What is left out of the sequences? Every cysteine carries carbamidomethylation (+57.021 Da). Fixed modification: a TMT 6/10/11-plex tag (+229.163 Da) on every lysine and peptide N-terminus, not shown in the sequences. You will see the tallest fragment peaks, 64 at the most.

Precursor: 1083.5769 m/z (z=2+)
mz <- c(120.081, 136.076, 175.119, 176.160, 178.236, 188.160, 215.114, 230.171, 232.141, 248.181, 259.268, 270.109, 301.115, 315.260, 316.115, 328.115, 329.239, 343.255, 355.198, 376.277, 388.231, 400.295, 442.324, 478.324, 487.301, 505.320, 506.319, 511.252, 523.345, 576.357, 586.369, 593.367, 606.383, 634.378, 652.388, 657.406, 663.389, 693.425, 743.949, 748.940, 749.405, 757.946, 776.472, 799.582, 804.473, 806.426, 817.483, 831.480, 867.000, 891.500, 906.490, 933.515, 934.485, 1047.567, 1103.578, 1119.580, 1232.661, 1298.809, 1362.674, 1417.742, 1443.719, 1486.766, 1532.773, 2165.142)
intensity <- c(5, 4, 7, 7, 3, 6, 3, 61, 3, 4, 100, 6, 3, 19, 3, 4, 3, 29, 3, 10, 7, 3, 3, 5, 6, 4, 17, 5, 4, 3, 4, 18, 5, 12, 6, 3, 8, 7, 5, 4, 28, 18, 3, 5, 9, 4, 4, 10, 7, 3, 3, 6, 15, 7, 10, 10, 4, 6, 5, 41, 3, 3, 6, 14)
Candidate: LYQN[Deamidated]GQIGEEFAVVGVGR 0.99
PTMs: deamidation on N4; Formula: C94[13C]4H153N24[15N]O30; Calculated mass: 2165.1320 Da; Bond coverage: 15 of 17; Measured neutral mass: 2165.139 Da
Ion assignments: 120.081 = imm F, 136.076 = imm Y, 175.119 = y(1), 215.114 = y(2)-NH3, 230.171 = whole tag, 232.141 = y(2), 301.115 = int QN[Deamidated]G, 315.260 = a(1), 316.115 = int GEE, 343.255 = b(1), 388.231 = y(4), 478.324 = a(2), 487.301 = y(5), 506.319 = b(2), 586.369 = y(6), 606.383 = a(3), 634.378 = b(3), 657.406 = y(7), 749.405 = b(4), 804.473 = y(8), 806.426 = b(5), 906.490 = a(6), 933.515 = y(9), 934.485 = b(6), 1047.567 = b(7), 1119.580 = y(11), 1232.661 = y(12), 1362.674 = b(10), 1417.742 = y(14), 1532.773 = y(15)

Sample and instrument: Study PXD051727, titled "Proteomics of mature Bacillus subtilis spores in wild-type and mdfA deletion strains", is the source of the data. The sample is from Bacillus subtilis PY79. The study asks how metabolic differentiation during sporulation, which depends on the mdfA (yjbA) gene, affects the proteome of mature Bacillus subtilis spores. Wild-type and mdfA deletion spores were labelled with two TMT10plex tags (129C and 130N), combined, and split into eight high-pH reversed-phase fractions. Conditions of this sample: strain: PY79; material: mature spores; extract: high pH reversed-phase peptide fraction; fraction: 4. The proteins underwent trypsin digestion. The spectra were recorded on Orbitrap Fusion.